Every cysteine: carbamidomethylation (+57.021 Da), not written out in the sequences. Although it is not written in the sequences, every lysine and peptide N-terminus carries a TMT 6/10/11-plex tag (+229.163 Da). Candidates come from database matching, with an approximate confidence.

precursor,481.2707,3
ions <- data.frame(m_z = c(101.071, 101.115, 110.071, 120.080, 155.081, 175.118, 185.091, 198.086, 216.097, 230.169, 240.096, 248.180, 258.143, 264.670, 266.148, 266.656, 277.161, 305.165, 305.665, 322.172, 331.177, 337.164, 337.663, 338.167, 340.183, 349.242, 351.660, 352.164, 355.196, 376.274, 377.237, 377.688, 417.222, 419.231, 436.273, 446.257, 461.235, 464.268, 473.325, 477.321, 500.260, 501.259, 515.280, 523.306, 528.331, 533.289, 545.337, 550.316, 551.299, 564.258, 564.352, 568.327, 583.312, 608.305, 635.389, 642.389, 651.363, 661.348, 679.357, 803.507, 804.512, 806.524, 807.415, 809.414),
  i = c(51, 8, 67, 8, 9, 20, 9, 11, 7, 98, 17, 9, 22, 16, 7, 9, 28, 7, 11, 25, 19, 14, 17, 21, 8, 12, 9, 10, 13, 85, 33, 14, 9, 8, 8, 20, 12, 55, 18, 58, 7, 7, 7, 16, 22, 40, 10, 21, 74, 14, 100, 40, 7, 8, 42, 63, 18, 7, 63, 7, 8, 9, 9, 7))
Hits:
  FSSQQASTK	near certain
PTMs: only the fixed ones; Formula: C57[13C]8H106N14[15N]2O20; Cleavages seen: 8 of 8; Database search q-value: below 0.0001; Neutral mass: 1440.790 Da
Peak identities: 564.352 [y3], 230.169 [whole tag], 376.274 [y1], 551.299 [b3], 679.357 [b4], 477.321 [y2], 464.268 [b2], 101.071 [imm(Q)], 635.389 [y4], 533.289 [y8^2], 377.237 [b1], 446.257 [y6^2], 651.363 [a4], 523.306 [a3], 349.242 [a1], 198.086 [int SQ-H2O], 807.415 [b5], 436.273 [a2], 120.080 [imm(F)], 661.348 [b4-H2O], 216.097 [int SQ]

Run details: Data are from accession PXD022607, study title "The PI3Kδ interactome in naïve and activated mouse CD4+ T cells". Sample source (organism): Mus musculus. Experimental condition: material: CD4+ T cell blasts; extract: streptavidin affinity purification; mixed: p110δ-AviTag vs control pull-down, unstimulated vs TCR-stimulated. enzyme=trypsin. Instrument and fragmentation method: Q Exactive Plus, HCD.